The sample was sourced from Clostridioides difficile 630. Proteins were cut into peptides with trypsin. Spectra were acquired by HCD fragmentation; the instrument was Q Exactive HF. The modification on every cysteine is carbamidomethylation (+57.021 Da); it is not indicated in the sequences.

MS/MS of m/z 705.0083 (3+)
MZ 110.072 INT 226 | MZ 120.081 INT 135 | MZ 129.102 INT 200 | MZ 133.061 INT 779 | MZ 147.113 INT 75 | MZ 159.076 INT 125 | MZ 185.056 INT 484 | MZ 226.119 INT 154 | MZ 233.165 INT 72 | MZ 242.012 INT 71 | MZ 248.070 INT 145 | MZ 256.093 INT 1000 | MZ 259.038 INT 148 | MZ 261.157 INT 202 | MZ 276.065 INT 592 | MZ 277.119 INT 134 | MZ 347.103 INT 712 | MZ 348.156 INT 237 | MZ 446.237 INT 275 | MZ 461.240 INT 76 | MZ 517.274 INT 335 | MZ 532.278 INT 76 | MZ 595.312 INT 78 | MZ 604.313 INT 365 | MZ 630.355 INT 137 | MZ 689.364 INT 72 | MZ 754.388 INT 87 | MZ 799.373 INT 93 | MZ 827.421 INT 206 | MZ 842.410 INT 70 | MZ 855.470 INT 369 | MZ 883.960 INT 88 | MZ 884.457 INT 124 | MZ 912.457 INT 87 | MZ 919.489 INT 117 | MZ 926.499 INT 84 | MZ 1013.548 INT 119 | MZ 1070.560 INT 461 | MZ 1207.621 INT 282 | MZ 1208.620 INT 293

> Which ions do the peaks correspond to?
[(110.07, "immonium H"), (120.08, "immonium F"), (129.10, "y1-H2O"), (147.11, "y1"), (159.08, "internal-SA"), (226.12, "internal-PQ"), (248.07, "a2"), (261.16, "y2"), (276.07, "b2"), (277.12, "internal-FE"), (347.10, "b3"), (348.16, "internal-FEA"), (446.24, "y4"), (461.24, "internal-AIFE"), (517.27, "y5"), (595.31, "y12-H2O++"), (604.31, "y12++"), (630.36, "y6"), (689.36, "y14++"), (827.42, "y16++"), (855.47, "y8"), (883.96, "y17++"), (884.46, "y17++ isotope"), (919.49, "y18++"), (926.50, "y9"), (1013.55, "y10"), (1070.56, "y11"), (1207.62, "y12"), (1208.62, "y12 isotope")]

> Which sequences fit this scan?
DCAIFEAVHGSAPQIAGQNK
P(correct): 0.99

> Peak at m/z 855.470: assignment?
m/z 855.470 = y8; the last 8 residues (PQIAGQNK), charge 1+.